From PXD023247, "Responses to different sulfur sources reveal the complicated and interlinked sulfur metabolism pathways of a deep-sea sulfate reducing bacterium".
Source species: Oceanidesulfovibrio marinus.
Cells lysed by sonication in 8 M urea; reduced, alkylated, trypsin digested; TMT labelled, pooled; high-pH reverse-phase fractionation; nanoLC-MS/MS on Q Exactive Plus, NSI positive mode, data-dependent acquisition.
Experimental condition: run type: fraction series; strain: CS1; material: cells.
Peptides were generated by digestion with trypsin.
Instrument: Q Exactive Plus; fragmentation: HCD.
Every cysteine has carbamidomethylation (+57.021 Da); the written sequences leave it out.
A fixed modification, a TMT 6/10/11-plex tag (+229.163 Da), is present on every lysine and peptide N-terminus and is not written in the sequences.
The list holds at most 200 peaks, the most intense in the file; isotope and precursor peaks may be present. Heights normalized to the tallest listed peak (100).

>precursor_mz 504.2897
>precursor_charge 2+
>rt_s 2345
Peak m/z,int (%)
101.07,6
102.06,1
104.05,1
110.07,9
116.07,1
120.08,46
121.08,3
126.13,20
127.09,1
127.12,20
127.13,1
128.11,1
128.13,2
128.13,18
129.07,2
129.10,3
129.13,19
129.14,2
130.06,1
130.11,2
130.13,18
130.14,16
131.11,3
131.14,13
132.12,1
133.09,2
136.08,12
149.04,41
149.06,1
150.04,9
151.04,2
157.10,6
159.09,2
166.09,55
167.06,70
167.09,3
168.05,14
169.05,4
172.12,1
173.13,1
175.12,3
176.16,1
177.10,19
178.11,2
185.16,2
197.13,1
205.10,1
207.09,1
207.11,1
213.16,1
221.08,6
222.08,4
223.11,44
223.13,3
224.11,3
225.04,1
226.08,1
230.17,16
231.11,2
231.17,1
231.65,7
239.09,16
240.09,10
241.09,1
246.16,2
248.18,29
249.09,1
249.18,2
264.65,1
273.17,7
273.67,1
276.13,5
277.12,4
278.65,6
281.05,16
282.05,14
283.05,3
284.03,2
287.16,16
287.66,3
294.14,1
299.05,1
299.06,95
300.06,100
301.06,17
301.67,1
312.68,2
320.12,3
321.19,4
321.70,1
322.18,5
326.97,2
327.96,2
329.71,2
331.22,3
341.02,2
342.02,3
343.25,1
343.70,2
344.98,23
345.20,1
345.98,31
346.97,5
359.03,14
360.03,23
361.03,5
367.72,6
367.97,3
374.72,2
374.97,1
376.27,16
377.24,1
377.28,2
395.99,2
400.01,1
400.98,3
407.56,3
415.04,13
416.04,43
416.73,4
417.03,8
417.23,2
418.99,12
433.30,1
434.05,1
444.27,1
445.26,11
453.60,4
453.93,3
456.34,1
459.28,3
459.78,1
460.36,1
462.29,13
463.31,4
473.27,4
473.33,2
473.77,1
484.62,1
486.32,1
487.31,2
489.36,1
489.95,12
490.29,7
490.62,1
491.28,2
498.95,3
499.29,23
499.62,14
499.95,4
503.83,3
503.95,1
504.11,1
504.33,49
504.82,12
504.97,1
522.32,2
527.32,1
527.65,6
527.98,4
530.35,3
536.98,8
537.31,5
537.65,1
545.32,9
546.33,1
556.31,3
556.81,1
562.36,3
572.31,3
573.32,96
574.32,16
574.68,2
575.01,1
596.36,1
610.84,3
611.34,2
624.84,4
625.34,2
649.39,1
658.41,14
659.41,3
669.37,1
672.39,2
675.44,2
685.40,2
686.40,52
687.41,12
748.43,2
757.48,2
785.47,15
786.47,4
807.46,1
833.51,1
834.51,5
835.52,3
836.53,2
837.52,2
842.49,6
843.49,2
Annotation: 166.09: y1 +F | 223.11: y2 +G | 322.18: y3 +V | 331.22: b1 +T | 445.26: b2 +N | 573.32: b3 +Q | 686.40: b4 +I | 785.47: b5 +V | 842.49: b6 +G | 205.10: y2-H2O | 669.37: b4-NH3 | 545.32: a3 | 658.41: a4 | 757.48: a5 | 101.07: immonium Q | 120.08: immonium F | 230.17: tag ion | 126.13: reporter ion | 127.12: reporter ion | 127.13: reporter ion | 128.13: reporter ion | 128.13: reporter ion | 129.13: reporter ion | 129.14: reporter ion | 130.13: reporter ion | 130.14: reporter ion | 131.14: reporter ion | 121.08: immonium F 13C | 167.09: y1 13C | 224.11: y2 13C | 231.17: tag ion 13C | 546.33: a3 13C | 574.32: b3 13C | 659.41: a4 13C | 687.41: b4 13C | 786.47: b5 13C | 843.49: b6 13C
Assignment: TNQIVGF
Match confidence: 0.98
Mass error: -0.2 ppm
Explained intensity: 34%
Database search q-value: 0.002
Cleavage: one end was not made by the enzyme
Order taken from the database: none